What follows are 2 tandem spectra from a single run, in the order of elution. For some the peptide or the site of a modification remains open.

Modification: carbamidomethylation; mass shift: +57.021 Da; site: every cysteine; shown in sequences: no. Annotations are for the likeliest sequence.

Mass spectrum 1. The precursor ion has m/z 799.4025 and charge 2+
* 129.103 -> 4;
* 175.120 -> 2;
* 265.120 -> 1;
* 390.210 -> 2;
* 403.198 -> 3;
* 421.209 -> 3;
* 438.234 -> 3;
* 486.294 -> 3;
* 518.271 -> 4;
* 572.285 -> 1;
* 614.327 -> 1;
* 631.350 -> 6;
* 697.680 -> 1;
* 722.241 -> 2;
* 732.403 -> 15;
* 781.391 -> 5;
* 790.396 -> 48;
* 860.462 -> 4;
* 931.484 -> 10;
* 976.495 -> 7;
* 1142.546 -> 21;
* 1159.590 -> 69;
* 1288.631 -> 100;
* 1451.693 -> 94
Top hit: not identified

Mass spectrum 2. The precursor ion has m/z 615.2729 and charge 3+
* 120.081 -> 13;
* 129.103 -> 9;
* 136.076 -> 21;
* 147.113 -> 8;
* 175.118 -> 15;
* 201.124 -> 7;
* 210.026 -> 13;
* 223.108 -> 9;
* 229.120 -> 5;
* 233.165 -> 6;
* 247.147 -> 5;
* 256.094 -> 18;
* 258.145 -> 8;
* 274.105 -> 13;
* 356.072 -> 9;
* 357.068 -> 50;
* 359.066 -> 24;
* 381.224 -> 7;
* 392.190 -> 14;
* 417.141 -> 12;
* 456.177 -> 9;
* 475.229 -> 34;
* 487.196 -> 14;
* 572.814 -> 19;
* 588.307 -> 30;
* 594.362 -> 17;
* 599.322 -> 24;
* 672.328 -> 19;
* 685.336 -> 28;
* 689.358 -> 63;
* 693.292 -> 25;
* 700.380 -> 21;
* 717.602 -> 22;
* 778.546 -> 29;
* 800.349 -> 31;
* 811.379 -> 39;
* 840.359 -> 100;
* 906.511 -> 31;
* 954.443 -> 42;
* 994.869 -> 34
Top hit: none found

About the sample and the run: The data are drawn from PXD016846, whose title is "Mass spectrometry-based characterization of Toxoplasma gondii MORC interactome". Organisms in this study: Toxoplasma gondii RH and Toxoplasma gondii PRU. The study asks which proteins bind the Toxoplasma gondii MORC protein, a transcriptional repressor of sexual commitment. HA-Flag-tagged MORC was affinity purified from tachyzoites of two strains (RH and Pru, both lacking ku80), and the co-purified proteins were separated by gel and identified by tandem mass spectrometry. Anti-FLAG M2 affinity purification of HA-Flag-MORC from parasite extracts, FLAG peptide elution, optional Superose 6 size exclusion, gel bands excised, in-gel trypsin digestion, nanoLC C18 25-min gradient, Orbitrap Velos Pro (RH) or Q Exactive Plus (Pru) MS/MS. Sample conditions: genotype: HA-Flag-tagged MORC, ku80 knockout; material: parasite cell extract, affinity purified eluate gel band; treatment: anti-FLAG pull-down of MORC. Proteins were digested with trypsin.